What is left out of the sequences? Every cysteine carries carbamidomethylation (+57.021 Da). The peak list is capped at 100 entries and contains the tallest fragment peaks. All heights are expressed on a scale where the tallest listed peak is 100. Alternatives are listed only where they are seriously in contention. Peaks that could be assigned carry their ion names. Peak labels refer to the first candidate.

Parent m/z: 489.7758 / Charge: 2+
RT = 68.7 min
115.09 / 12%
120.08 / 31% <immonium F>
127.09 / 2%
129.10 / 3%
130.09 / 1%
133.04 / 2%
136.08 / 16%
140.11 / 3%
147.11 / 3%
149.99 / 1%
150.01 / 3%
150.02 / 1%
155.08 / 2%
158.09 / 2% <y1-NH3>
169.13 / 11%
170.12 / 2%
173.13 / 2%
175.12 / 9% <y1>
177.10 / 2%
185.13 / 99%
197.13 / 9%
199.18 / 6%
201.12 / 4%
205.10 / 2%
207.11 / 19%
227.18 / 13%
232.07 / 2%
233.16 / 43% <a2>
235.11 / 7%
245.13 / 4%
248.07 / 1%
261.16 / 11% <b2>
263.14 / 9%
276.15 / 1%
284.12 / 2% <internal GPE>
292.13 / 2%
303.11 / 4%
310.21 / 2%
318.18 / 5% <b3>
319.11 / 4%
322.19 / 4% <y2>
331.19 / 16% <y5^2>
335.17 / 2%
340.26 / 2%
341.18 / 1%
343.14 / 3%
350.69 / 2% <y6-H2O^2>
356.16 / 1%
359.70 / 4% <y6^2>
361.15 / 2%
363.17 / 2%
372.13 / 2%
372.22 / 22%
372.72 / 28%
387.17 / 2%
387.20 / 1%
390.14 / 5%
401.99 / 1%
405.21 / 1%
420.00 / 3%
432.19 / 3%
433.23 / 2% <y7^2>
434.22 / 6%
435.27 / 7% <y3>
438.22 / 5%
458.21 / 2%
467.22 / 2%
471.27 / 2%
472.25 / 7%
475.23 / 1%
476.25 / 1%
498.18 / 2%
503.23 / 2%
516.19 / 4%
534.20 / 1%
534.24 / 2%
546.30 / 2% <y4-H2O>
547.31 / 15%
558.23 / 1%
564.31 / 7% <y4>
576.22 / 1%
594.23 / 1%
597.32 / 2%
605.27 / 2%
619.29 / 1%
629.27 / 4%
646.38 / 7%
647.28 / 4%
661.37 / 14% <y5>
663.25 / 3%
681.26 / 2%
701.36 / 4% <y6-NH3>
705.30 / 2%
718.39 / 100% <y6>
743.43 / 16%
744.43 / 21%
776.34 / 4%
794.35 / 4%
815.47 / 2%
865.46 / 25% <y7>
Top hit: LFGPELFR
Chance of being right: 0.99
Runners-up: none found
Mods: none
Formula: C48H71N11O11
From protein: Replication factor C subunit 4 (RFC4, P35249)
Protein's organism: Homo sapiens
Observed mass: 977.537 Da

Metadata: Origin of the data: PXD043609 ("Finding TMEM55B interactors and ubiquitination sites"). Sample organism: Homo sapiens. The sample: strain: U2OS; material: cells; genotype: overexpression of TMEM55B-GFP; extract: GFP immunoprecipitation, gel bands. Protein digestion was performed with trypsin. Precursors were fragmented using HCD; instrument: Orbitrap Fusion Lumos.